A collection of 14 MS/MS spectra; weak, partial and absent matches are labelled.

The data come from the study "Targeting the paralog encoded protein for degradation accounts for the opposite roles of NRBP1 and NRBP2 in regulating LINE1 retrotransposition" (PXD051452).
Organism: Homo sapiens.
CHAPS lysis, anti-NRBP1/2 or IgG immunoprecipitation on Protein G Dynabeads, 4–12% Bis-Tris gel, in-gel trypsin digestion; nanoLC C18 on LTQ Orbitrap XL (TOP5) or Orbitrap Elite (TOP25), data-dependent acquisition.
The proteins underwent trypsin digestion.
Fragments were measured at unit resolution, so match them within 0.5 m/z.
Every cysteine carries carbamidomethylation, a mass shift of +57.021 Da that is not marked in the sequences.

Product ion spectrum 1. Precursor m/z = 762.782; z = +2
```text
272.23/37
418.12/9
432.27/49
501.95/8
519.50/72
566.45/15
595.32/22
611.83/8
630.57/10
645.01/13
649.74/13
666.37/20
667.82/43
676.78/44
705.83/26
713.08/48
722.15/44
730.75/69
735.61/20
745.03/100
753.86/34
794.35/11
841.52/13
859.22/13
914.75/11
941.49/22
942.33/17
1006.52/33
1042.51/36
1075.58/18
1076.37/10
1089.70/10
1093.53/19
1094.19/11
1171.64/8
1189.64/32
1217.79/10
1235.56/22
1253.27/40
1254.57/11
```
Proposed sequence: GDYM(diox)TMQM(ox)SCPR (0.55); GDYMTM(diox)QM(ox)SCPR (0.35)
The site of the modification is ambiguous.
Fragment ions for the leading candidate: 272.23 -> y2 | 432.27 -> y3 | 519.50 -> y4 | 666.37 -> y5 | 794.35 -> y6 | 1189.64 -> y9 | 595.32 -> y9^2 | 676.78 -> y10^2 | 859.22 -> b7 | 1006.52 -> b8 | 1093.53 -> b9 | 1253.27 -> b10 | 1235.56 -> b10-18 | 753.86 -> prec-18^2

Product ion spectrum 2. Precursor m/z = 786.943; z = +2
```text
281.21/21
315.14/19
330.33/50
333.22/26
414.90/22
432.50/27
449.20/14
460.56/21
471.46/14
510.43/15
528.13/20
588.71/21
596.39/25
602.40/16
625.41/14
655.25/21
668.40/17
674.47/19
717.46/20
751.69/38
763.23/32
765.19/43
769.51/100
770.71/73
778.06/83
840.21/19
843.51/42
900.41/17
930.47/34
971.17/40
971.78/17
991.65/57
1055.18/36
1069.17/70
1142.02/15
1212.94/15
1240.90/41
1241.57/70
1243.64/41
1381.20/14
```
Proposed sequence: (+26)-M(ox)GVITVSGLAGLVSAR (0.40); anything else (0.60)
Fragment ions: 333.22 -> y3 | 432.50 -> y4 | 602.40 -> y6 | 843.51 -> y9 | 930.47 -> y10 | 1243.64 -> y13 | 330.33 -> b3 | 900.41 -> b9 | 971.78 -> b10 | 1240.90 -> b13 | 315.14 -> y3-18 | 625.41 -> b6-18 | 769.51 -> b8-18 or y8-17 | 778.06 -> prec-18^2

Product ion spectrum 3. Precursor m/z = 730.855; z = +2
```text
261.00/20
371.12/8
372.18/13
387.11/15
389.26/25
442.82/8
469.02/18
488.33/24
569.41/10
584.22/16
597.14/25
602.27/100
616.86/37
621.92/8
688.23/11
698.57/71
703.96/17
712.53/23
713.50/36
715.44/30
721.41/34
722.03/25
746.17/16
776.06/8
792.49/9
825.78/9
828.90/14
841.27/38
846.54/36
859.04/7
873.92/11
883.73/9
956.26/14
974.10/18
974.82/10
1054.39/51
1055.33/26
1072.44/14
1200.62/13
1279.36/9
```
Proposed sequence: EVDE(me)QMLNVQNK (0.75); EVD(me)EQMLNVQNK (0.10); anything else (0.15)
The site of the modification is ambiguous.
Fragment ions for the leading candidate: 261.00 -> y2 | 389.26 -> y3 | 488.33 -> y4 | 602.27 -> y5 | 715.44 -> y6 | 846.54 -> y7 | 616.86 -> y10^2 | 746.17 -> b6 | 859.04 -> b7 | 1072.44 -> b9 | 1200.62 -> b10 | 371.12 -> y3-18 | 372.18 -> y3-17 | 584.22 -> y5-18 | 469.02 -> b4-18 | 597.14 -> b5-18 | 841.27 -> b7-18 | 956.26 -> b8-17 | 1054.39 -> b9-18 | 721.41 -> prec-18^2 | 1055.33 -> b9-18 iso1

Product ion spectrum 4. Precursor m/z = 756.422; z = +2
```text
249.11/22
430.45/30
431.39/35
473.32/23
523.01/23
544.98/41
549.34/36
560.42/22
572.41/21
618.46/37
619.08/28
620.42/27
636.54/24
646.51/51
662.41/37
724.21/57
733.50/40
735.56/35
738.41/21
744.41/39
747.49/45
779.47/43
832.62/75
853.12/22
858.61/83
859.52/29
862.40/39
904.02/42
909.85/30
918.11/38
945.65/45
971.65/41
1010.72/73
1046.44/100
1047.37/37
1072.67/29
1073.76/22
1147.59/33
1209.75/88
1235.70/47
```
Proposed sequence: (+26)-YLYTLVITDKEK (0.25); anything else (0.75)
Fragment ions: 620.42 -> y5 | 733.50 -> y6 | 832.62 -> y7 | 945.65 -> y8 | 473.32 -> y8^2 | 1209.75 -> y10 | 779.47 -> b6 | 619.08 -> b10^2 | 549.34 -> b4-18 | 747.49 -> prec-18^2

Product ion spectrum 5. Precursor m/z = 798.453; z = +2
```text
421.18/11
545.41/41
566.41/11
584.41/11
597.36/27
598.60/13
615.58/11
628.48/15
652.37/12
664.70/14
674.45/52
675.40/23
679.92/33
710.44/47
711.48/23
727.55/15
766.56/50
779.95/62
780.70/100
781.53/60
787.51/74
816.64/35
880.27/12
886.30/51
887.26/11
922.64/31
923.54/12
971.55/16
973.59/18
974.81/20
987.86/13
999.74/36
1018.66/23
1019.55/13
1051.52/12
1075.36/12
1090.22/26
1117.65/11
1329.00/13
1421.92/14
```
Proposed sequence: (ac)-LLEQALVIEEQLR (0.85); anything else (0.15)
Fragment ions: 545.41 -> y4 | 674.45 -> y5 | 787.51 -> y6 | 999.74 -> y8 | 664.70 -> y11^2 | 597.36 -> b5 | 710.44 -> b6 | 922.64 -> b8 | 1421.92 -> b12 | 675.40 -> y5 iso1 | 711.48 -> b6 iso1 | 923.54 -> b8 iso1

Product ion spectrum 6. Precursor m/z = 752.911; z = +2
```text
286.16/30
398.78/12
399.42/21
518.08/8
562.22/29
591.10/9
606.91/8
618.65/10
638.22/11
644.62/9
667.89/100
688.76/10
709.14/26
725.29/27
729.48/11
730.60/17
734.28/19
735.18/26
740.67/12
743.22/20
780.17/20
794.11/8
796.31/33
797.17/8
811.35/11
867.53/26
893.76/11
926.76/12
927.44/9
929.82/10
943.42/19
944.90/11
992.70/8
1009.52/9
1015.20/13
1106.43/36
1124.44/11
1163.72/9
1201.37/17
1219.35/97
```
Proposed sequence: GIPLDAAAAYYLPR(me) (0.90)
Fragment ions: 286.16 -> y2 | 562.22 -> y4 | 725.29 -> y5 | 796.31 -> y6 | 867.53 -> y7 | 1009.52 -> y9 | 1124.44 -> y10 | 667.89 -> y12^2 | 638.22 -> b7 | 709.14 -> b8 | 780.17 -> b9 | 943.42 -> b10 | 1106.43 -> b11 | 1219.35 -> b12 | 1201.37 -> b12-18 | 797.17 -> y6 iso1

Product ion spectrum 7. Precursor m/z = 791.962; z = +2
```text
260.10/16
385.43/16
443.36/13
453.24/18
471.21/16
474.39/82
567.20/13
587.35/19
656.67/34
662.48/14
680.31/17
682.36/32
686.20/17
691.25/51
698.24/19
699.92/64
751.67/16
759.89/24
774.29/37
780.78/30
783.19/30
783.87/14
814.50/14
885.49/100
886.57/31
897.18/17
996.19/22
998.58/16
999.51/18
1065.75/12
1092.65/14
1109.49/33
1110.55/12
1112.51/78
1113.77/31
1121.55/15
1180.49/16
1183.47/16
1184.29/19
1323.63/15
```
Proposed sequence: LASQANIAQVLAE(me)LK (0.90)
Fragment ions: 260.10 -> y2 | 474.39 -> y4 | 587.35 -> y5 | 686.20 -> y6 | 814.50 -> y7 | 885.49 -> y8 | 443.36 -> y8^2 | 998.58 -> y9 | 1112.51 -> y10 | 1183.47 -> y11 | 656.67 -> y12^2 | 699.92 -> y13^2 | 471.21 -> b5 | 698.24 -> b7 | 897.18 -> b9 | 996.19 -> b10 | 1109.49 -> b11 | 1180.49 -> b12 | 1323.63 -> b13 | 453.24 -> b5-18 | 567.20 -> b6-18 | 680.31 -> b7-18 | 886.57 -> y8 iso1 | 1110.55 -> b11 iso1

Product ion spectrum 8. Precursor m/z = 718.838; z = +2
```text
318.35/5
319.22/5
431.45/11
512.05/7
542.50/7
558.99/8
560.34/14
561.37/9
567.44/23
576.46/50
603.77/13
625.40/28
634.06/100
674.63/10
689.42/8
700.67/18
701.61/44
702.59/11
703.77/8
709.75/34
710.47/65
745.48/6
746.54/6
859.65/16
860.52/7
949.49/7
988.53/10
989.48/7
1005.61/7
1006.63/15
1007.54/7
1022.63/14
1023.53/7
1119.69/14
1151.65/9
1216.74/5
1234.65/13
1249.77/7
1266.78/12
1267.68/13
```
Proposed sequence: AVDEM(diox)NGKELNGK (0.90)
Fragment ions: 318.35 -> y3 | 431.45 -> y4 | 745.48 -> y7 | 859.65 -> y8 | 1022.63 -> y9 | 512.05 -> y9^2 | 1151.65 -> y10 | 576.46 -> y10^2 | 1266.78 -> y11 | 634.06 -> y11^2 | 1006.63 -> b9 | 1119.69 -> b10 | 542.50 -> y5-18 | 1005.61 -> y9-17 | 567.44 -> y10-18^2 | 1249.77 -> y11-17 | 674.63 -> y12-18^2 | 988.53 -> b9-18 | 1216.74 -> b11-17 | 560.34 -> b5-18 or y5 | 709.75 -> prec-18^2 | 1007.54 -> b9 iso1 | 1023.53 -> y9 iso1

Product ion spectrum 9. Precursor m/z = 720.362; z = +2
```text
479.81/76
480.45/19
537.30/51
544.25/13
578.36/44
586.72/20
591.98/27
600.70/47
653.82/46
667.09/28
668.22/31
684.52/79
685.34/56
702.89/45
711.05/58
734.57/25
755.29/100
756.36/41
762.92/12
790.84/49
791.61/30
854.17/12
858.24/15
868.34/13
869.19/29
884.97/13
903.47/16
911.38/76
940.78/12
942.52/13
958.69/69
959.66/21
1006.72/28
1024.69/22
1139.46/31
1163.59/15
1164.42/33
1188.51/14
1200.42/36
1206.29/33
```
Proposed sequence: NGEDLGVAFW(kyn)ISK (0.90)
Fragment ions: 537.30 -> y4 | 684.52 -> y5 | 755.29 -> y6 | 854.17 -> y7 | 911.38 -> y8 | 1024.69 -> y9 | 1139.46 -> y10 | 903.47 -> b9 | 1188.51 -> b11-18 | 711.05 -> prec-18^2

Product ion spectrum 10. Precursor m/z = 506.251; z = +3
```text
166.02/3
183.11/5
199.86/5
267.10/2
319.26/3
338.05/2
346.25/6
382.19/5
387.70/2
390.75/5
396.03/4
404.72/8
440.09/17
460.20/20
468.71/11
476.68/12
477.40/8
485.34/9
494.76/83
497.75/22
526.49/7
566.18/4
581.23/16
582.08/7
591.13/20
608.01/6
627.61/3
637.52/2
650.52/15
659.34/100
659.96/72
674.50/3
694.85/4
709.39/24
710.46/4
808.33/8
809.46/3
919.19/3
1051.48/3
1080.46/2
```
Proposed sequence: AQHEDQVE(me)QYKK (0.90)
Fragment ions: 566.18 -> y4 | 709.39 -> y5 | 468.71 -> y7^2 | 1051.48 -> y8 | 526.49 -> y8^2 | 591.13 -> y9^2 | 659.34 -> y10^2 | 440.09 -> y10^3 | 581.23 -> b5 | 650.52 -> y10-18^2 | 183.11 -> b2-17 | 319.26 -> b3-18 | 404.72 -> y6^2 or b7^2 | 460.20 -> y7-17^2 or y7-18^2 | 476.68 -> b8^2 or y11-18^3 | 808.33 -> b7 or y6 | 582.08 -> b5 iso1 | 710.46 -> y5 iso1

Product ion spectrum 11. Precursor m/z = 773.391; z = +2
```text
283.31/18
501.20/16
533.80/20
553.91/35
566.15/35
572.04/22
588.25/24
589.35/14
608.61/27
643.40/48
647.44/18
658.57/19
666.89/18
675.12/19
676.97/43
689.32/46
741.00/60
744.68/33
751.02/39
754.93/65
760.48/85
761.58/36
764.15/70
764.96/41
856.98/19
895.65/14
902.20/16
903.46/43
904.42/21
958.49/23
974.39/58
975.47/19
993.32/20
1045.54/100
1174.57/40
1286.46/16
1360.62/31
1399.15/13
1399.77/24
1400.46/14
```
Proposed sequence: GKDAEAAE(me)ATAEGALK (0.90)
Fragment ions: 588.25 -> y6 | 689.32 -> y7 | 760.48 -> y8 | 903.46 -> y9 | 974.39 -> y10 | 1045.54 -> y11 | 1174.57 -> y12 | 1360.62 -> y14 | 744.68 -> y15^2 | 501.20 -> b5 | 572.04 -> b6 | 643.40 -> b7 | 958.49 -> b10 | 608.61 -> b13^2 | 1286.46 -> b14 | 1399.77 -> b15 | 283.31 -> b3-18 | 764.15 -> prec-18^2 | 761.58 -> y8 iso1 | 904.42 -> y9 iso1 | 975.47 -> y10 iso1

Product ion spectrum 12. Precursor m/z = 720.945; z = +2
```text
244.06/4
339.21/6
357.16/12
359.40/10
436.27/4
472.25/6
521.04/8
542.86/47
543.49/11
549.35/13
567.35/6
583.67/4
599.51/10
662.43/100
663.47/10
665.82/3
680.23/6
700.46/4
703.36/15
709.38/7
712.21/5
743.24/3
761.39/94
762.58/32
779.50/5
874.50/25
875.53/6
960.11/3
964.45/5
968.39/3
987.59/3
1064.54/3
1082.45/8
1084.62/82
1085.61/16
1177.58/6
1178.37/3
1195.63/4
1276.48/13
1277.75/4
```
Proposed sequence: ENLPLIVW(kyn)LLVK (0.90)
Fragment ions: 359.40 -> y3 | 472.25 -> y4 | 662.43 -> y5 | 761.39 -> y6 | 874.50 -> y7 | 987.59 -> y8 | 1084.62 -> y9 | 542.86 -> y9^2 | 599.51 -> y10^2 | 244.06 -> b2 | 357.16 -> b3 | 567.35 -> b5 | 680.23 -> b6 | 779.50 -> b7 | 1082.45 -> b9 | 1195.63 -> b10 | 339.21 -> b3-18 | 436.27 -> b4-18 | 549.35 -> b5-18 | 1064.54 -> b9-18 | 1177.58 -> b10-18 | 1276.48 -> b11-18 | 1277.75 -> b11-17 | 663.47 -> y5 iso1 | 762.58 -> y6 iso1 | 875.53 -> y7 iso1 | 1085.61 -> y9 iso1

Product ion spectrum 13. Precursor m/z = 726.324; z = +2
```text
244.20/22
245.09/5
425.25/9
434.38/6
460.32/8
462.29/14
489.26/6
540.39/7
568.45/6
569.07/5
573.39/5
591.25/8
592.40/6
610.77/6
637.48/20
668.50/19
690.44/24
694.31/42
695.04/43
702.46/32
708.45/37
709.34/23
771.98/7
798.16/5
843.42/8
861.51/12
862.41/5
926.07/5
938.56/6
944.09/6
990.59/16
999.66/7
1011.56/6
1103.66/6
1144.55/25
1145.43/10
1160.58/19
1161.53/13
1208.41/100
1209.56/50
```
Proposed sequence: M(diox)KGLEEPEM(ox)DPK (0.40); anything else (0.60)
Fragment ions: 244.20 -> y2 | 861.51 -> y7 | 990.59 -> y8 | 1103.66 -> y9 | 1160.58 -> y10 | 462.29 -> b4 | 591.25 -> b5 | 1208.41 -> b10 | 489.26 -> y4-17 | 843.42 -> y7-18 | 573.39 -> b5-18 | 702.46 -> b6-18 | 434.38 -> a4 | 862.41 -> y7 iso1 | 1161.53 -> y10 iso1 | 1209.56 -> b10 iso1

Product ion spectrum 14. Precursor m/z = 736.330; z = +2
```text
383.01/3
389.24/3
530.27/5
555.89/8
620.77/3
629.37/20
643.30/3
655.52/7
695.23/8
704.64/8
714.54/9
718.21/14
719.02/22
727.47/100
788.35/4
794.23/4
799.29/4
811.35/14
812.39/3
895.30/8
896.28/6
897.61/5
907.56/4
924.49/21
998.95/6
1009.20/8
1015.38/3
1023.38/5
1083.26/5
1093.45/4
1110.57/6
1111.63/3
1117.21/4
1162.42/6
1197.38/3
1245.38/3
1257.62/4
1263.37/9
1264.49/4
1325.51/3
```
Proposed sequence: AHTM(ox)TDDVTFW(kyn)K (0.85); anything else (0.15)
Fragment ions: 799.29 -> y6 | 1015.38 -> y8 | 1162.42 -> y9 | 1263.37 -> y10 | 788.35 -> b7 | 1325.51 -> b11 | 1245.38 -> y10-18 | 530.27 -> a5 | 727.47 -> prec-18^2 | 1264.49 -> y10 iso1